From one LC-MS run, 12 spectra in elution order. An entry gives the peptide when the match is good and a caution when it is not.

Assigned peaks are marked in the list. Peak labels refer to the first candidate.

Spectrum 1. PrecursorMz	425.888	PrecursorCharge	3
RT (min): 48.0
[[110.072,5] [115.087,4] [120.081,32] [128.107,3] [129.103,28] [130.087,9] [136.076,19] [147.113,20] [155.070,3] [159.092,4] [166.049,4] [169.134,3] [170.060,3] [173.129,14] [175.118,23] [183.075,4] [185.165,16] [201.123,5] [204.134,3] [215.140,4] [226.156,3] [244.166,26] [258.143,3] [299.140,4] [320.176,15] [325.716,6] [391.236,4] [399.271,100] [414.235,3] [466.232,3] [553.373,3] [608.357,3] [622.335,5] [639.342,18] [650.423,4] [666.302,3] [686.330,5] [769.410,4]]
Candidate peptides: not identified

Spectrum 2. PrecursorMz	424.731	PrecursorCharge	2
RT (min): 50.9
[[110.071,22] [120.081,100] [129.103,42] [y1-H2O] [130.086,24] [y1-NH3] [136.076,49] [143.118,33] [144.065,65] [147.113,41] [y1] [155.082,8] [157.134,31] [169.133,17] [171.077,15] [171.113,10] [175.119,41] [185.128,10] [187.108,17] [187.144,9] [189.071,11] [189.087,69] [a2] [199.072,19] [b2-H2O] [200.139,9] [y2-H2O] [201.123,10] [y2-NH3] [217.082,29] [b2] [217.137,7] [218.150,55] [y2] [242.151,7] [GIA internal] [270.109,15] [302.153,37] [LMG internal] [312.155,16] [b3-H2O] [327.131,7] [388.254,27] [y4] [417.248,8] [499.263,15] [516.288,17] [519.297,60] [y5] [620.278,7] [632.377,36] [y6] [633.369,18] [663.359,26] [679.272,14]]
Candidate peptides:
* DTLMGIAK (95%)
Elemental formula: C36H65N9O12S; Theoretical neutral mass: 847.4473 Da; Residues whose order the peaks leave open: D1-T2, G5-I6

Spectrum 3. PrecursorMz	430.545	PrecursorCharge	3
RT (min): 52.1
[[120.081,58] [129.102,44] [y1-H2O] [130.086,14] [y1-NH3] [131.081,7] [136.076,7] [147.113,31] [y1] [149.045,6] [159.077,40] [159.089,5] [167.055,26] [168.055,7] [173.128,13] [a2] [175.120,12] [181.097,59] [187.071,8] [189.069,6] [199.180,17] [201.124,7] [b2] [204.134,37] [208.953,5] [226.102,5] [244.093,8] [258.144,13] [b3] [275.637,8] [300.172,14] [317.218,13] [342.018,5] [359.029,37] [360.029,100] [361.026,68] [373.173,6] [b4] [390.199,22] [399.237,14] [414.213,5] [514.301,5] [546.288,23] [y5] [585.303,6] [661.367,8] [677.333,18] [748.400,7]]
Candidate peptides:
* VTGDLEENGDLK (75%)

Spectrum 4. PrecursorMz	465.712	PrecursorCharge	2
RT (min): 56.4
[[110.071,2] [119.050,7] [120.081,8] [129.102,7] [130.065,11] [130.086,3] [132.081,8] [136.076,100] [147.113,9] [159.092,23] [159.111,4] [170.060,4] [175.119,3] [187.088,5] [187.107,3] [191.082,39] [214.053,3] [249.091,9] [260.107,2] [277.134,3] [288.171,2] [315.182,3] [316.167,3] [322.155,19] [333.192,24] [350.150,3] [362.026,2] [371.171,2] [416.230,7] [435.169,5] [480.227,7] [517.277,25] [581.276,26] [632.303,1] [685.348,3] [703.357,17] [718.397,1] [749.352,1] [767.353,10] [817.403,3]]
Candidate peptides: unknown

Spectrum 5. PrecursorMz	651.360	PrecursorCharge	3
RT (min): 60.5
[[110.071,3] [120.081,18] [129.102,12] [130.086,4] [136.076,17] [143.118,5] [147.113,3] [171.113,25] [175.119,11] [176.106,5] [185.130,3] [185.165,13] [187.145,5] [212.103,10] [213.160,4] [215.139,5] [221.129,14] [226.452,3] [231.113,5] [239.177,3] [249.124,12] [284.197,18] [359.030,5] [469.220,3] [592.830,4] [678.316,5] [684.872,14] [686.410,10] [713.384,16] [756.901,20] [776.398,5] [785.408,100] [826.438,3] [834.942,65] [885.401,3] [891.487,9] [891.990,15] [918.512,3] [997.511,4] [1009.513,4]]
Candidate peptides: no peptide assigned

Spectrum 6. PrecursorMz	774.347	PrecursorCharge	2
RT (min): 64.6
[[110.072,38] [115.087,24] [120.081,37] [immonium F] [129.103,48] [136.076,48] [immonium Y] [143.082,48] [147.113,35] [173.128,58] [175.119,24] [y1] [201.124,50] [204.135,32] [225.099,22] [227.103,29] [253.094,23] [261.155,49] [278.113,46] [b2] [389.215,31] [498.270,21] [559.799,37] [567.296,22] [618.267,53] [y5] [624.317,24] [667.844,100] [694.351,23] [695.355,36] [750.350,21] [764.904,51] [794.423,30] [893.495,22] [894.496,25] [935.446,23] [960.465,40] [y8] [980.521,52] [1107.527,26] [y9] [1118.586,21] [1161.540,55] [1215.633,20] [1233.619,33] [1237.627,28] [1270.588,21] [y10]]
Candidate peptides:
* YNYFTQIGPEC[+57.0215]R (80%)

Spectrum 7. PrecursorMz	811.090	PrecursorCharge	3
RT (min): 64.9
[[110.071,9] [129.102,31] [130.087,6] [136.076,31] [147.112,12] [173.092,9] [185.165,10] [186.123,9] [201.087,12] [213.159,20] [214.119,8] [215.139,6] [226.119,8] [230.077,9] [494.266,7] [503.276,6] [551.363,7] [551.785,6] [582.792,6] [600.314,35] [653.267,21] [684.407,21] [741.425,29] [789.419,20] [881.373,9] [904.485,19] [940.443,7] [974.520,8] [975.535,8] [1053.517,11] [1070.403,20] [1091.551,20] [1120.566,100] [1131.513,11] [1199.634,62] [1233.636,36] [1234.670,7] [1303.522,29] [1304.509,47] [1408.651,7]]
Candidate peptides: unidentified

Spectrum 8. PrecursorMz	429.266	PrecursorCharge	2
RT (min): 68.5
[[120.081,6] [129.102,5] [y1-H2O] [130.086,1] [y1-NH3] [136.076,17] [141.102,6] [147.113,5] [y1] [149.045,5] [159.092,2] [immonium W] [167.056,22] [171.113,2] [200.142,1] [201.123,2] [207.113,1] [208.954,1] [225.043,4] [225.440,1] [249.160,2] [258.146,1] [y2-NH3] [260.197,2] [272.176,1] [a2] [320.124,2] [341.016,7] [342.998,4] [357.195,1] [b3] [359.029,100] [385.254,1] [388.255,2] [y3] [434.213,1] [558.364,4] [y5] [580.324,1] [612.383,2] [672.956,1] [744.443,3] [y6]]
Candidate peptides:
* IWGILQK (80%)

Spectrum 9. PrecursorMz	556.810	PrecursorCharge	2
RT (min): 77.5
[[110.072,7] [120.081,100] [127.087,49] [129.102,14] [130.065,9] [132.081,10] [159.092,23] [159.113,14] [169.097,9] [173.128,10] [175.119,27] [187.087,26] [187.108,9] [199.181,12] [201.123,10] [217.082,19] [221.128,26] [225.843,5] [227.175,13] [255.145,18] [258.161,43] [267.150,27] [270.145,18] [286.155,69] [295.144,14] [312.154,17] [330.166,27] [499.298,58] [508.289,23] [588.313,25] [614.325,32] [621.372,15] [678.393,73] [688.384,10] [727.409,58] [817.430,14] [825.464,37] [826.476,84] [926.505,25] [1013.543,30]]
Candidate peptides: no reliable match

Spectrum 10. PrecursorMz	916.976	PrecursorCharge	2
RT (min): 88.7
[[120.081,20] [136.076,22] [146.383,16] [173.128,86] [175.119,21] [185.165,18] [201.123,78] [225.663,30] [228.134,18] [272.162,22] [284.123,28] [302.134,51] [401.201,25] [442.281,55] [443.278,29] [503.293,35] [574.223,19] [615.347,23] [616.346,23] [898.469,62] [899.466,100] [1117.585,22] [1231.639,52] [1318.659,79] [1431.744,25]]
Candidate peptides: not identified

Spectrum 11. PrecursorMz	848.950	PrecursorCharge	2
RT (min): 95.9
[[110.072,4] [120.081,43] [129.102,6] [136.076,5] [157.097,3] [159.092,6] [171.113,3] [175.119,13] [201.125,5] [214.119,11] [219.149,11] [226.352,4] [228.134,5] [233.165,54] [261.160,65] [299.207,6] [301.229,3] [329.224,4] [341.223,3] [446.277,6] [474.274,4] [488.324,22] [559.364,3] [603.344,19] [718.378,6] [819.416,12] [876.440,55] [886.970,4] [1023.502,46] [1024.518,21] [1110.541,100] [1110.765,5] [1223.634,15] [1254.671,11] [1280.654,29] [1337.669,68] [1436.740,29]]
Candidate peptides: unknown

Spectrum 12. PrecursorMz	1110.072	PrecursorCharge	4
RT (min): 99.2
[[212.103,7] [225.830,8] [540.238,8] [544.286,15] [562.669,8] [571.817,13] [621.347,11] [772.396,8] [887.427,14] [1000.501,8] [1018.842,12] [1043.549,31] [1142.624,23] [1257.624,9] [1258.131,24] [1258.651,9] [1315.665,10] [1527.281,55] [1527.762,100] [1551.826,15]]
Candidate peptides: no peptide assigned

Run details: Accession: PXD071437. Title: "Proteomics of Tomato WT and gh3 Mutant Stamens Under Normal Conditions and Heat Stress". The sample derives from Solanum lycopersicum. Conditions of this sample: strain: Micro-Tom; material: stamens from 10 mm floral buds. Proteins were proteolysed with trypsin. MS/MS acquired on Q Exactive.